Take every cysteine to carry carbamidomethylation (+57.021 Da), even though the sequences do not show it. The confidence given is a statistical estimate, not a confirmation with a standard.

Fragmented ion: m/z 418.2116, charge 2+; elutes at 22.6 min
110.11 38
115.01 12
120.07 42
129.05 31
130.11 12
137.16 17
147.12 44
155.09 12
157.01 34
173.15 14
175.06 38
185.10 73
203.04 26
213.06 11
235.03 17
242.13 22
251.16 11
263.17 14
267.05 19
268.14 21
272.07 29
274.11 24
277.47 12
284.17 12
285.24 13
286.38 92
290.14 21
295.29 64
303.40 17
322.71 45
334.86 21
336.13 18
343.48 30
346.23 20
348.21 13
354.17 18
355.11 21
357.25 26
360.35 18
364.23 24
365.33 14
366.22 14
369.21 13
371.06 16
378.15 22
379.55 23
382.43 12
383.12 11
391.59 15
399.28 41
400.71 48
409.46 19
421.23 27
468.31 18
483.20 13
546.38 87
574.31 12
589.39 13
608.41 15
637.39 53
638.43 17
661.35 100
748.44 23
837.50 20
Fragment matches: 185.10 -> y1 +R[+10.0083] | 286.38 -> y2 +T | 399.28 -> y3 +I | 546.38 -> y4 +F | 661.35 -> y5 +D | 748.44 -> y6 +S | 175.06 -> b2 +SS | 290.14 -> b3 +D | 268.14 -> y2-H2O | 157.01 -> b2-H2O | 272.07 -> b3-H2O | 147.12 -> a2 | 409.46 -> prec-H2O++ | 120.07 -> imm F
Best hit: SSDFITR[+10.0083]
How sure: high
Theoretical neutral mass: 834.4111 Da; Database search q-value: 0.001; Stretches of unproven order: none

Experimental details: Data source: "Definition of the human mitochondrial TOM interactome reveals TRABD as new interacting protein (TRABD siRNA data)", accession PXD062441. Species of origin: Homo sapiens. The digesting enzyme was trypsin. Note that the data were acquired on Orbitrap Ascend with HCD fragmentation. The fragment scans are low resolution (about ±0.5 m/z).